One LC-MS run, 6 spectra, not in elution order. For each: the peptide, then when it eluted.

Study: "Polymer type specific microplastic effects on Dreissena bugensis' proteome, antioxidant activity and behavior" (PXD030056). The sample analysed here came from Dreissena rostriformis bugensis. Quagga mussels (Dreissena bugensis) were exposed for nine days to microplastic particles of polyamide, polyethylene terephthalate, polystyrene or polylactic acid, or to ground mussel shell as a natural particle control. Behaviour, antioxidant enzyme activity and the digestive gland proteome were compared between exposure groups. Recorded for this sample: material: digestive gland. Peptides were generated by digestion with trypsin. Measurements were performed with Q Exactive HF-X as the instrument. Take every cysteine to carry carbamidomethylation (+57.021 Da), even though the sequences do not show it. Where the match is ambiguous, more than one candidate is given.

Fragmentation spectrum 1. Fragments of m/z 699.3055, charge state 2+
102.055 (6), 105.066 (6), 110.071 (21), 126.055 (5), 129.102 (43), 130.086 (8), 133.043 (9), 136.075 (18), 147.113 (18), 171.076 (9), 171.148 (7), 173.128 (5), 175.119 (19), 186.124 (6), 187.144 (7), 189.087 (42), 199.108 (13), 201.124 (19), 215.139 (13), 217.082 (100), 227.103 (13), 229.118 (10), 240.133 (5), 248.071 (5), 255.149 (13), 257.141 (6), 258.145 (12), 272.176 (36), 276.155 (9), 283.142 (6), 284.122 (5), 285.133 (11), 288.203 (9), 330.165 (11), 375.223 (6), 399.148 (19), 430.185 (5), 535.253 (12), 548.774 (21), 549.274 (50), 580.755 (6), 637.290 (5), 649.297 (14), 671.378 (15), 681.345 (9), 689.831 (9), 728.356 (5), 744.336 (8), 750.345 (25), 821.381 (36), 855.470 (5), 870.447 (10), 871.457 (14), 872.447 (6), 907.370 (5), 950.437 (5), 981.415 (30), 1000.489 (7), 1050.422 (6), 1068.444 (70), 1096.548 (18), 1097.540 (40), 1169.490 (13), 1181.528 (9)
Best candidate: SEISCATNCVEK
Reliability: 99%
Close rivals: -
Identified fragments: 102.06: immonium E, 129.10: y1-H2O, 130.09: y1-NH3, 133.04: immonium C(cam), 147.11: y1, 173.13: IS-CO internal, 189.09: a2, 201.12: IS internal, 217.08: b2, 229.12: VE internal, 248.07: SC internal, 258.15: y2-H2O, 276.16: y2, 330.17: b3, 375.22: y3, 535.25: y4, 649.30: y5, 750.35: y6, 821.38: y7, 981.42: y8, 1068.44: y9, 1181.53: y10
Retention time: 49.3 min

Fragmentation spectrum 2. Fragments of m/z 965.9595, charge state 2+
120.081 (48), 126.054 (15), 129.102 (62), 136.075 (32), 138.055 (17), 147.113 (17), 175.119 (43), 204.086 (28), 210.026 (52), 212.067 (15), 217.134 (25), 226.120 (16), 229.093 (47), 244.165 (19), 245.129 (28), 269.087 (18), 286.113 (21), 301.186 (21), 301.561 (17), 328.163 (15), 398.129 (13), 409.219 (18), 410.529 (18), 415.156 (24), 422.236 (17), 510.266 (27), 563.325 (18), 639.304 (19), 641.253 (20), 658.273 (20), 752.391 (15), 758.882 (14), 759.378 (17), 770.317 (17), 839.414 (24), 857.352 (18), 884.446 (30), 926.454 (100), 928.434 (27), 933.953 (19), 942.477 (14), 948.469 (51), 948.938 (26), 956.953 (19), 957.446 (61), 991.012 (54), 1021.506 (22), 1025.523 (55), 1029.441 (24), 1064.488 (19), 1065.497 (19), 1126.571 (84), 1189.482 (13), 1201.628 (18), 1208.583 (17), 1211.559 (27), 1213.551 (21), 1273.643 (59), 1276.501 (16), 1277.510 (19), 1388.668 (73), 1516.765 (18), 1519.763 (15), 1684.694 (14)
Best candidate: NNGEKDFTVSSLETSFR
Reliability: 99%
Close rivals: -
Identified fragments: 120.08: immonium F, 175.12: y1, 212.07: b2-NH3, 229.09: b2, 269.09: b3-NH3, 286.11: b3, 398.13: b4-NH3, 409.22: y3, 415.16: b4, 510.27: y4, 639.30: y5, 641.25: b6-NH3, 658.27: b6, 752.39: y6, 758.88: y13++, 759.38: y13++ 13C, 839.41: y7, 926.45: y8, 956.95: p-H2O++, 957.45: p-NH3++, 1025.52: y9, 1126.57: y10, 1273.64: y11, 1388.67: y12, 1516.77: y13
Retention time: 92.5 min

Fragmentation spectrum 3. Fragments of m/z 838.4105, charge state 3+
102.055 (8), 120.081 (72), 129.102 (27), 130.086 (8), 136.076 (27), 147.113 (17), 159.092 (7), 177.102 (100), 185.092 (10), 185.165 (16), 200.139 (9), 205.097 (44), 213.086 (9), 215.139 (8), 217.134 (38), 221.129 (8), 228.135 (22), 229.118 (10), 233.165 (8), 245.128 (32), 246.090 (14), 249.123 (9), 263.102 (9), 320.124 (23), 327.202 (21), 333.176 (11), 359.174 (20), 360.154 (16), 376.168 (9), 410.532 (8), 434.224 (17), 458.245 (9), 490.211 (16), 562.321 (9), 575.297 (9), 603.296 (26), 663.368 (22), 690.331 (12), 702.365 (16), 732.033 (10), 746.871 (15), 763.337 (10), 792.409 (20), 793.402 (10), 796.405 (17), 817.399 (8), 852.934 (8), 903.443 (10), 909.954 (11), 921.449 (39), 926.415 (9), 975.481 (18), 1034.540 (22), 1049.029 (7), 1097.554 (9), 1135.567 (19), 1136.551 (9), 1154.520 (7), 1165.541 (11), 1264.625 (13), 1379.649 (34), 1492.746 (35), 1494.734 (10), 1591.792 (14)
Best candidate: GFDPFMNLVIDETIEETKTGEK
Reliability: 99%
Close rivals: -
Identified fragments: 102.06: immonium E, 120.08: immonium F, 129.10: y1-H2O, 130.09: y1-NH3, 147.11: y1, 177.10: a2, 185.09: DP-CO internal, 200.14: NL-CO internal, 205.10: b2, 213.09: DP internal, 215.14: TI internal, 217.13: PF-CO internal, 228.14: NL internal, 229.12: ID internal, 245.13: PF internal, 246.09: MN internal, 263.10: FD internal, 320.12: b3, 327.20: NLV internal, 333.18: y3, 359.17: MNL internal, 360.15: FDP internal, 376.17: PFM internal, 434.22: y4, 458.25: MNLV internal, 490.21: PFMN internal, 562.32: y5, 603.30: PFMNL internal, 663.37: y6, 690.33: y12++, 702.37: PFMNLV internal, 732.03: y19+++, 746.87: y13++, 792.41: y7, 796.41: y14++, 903.44: y8-H2O, 921.45: y8, 975.48: y17++, 1034.54: y9, 1049.03: y18++, 1097.55: y19++, 1135.57: y10, 1264.63: y11, 1379.65: y12, 1492.75: y13, 1591.79: y14
Retention time: 155.0 min

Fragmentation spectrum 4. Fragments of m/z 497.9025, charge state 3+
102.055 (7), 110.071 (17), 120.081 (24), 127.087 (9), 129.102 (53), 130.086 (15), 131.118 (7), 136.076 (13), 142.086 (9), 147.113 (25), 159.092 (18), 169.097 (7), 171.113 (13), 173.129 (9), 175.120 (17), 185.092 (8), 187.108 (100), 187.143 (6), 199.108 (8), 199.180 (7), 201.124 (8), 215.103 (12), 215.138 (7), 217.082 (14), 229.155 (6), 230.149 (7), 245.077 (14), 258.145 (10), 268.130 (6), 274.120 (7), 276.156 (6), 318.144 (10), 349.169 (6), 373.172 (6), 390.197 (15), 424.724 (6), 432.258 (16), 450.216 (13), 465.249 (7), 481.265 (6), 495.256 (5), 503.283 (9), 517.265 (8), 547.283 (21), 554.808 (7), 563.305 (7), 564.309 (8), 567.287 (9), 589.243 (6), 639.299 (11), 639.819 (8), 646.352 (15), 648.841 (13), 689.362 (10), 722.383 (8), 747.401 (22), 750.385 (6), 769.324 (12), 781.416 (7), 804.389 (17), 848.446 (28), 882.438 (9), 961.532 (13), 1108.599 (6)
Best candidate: DVDETKDWINEK
Reliability: 99%
Close rivals: -
Identified fragments: 102.06: immonium E, 129.10: y1-H2O, 130.09: y1-NH3, 147.11: y1, 159.09: immonium W, 187.11: a2, 215.10: b2, 258.15: y2-H2O, 276.16: y2, 373.17: y3-NH3, 390.20: y3, 503.28: y4, 517.27: y8++, 639.30: y10++, 689.36: y5, 804.39: y6
Retention time: 69.1 min

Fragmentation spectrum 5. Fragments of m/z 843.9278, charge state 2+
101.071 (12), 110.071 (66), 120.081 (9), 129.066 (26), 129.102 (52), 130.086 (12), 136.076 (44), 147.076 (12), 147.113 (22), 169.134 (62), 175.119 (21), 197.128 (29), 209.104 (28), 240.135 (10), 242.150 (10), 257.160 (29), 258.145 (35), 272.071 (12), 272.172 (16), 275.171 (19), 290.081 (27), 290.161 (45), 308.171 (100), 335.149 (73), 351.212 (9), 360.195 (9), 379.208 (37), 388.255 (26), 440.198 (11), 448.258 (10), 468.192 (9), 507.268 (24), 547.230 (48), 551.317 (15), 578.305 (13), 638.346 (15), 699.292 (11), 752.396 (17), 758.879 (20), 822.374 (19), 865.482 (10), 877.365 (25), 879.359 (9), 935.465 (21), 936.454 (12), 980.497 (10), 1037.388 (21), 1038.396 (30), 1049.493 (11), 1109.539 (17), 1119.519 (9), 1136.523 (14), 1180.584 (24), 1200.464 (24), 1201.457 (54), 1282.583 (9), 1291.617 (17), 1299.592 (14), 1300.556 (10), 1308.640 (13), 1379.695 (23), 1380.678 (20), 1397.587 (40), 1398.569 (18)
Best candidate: GLHAQAEDINSYLQK
Reliability: 99%
Close rivals: -
Identified fragments: 101.07: immonium Q, 110.07: immonium H, 129.10: y1-H2O, 130.09: y1-NH3, 136.08: immonium Y, 147.11: y1, 209.10: HA internal, 242.15: LQ internal, 257.16: y2-H2O, 258.15: y2-NH3, 275.17: y2, 290.16: b3-H2O, 308.17: b3, 351.21: a4, 379.21: b4, 388.26: y3, 507.27: b5, 551.32: y4, 578.31: b6, 638.35: y5, 752.40: y6, 758.88: y13++, 822.37: b8, 865.48: y7, 935.47: b9, 980.50: y8, 1049.49: b10, 1109.54: y9, 1119.52: b11-NH3, 1136.52: b11, 1180.58: y10, 1282.58: b12-NH3, 1291.62: y11-NH3, 1299.59: b12, 1308.64: y11, 1379.70: y12
Probably co-isolated: ECPVYCGCIPDCR, charge 2, m/z 843.33; its peaks: 175.12: y1, 290.08: b2, 335.15: y2, 547.23: y4, 877.37: y7, 1037.39: y8, 1200.46: y9
Retention time: 74.1 min

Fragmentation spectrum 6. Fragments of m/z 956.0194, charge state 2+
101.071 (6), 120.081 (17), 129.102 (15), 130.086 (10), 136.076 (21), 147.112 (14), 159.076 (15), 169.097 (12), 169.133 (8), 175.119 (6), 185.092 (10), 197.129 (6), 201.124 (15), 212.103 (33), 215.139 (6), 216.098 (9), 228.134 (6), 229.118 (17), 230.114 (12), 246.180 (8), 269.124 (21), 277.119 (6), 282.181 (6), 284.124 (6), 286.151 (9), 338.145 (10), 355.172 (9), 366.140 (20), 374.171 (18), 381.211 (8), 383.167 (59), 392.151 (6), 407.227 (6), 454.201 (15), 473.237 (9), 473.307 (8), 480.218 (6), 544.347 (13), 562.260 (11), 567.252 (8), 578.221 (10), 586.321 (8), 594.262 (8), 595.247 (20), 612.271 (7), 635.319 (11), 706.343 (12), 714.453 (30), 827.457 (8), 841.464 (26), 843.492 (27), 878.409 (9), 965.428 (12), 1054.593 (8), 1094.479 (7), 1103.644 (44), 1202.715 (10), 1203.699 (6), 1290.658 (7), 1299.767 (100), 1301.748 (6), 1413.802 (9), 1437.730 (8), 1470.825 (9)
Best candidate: SAAPNGNPVFIEGLANLVK
Reliability: 99%
Close rivals: -
Identified fragments: 120.08: immonium F, 129.10: y1-H2O, 130.09: y1-NH3, 147.11: y1, 159.08: b2, 169.10: AP internal, 169.13: PV-CO internal, 197.13: PV internal, 212.10: b3-H2O, 228.13: NL internal, 230.11: b3, 246.18: y2, 269.12: PNG internal, 383.17: PNGN internal, 473.31: y4, 480.22: b6-H2O, 544.35: y5, 586.32: PVFIE internal, 594.26: b7-H2O, 595.25: b7-NH3, 612.27: b7, 714.45: y7, 841.46: y16++, 843.49: y8, 1103.64: y10, 1202.72: y11, 1299.77: y12, 1413.80: y13, 1470.83: y14
Retention time: 145.0 min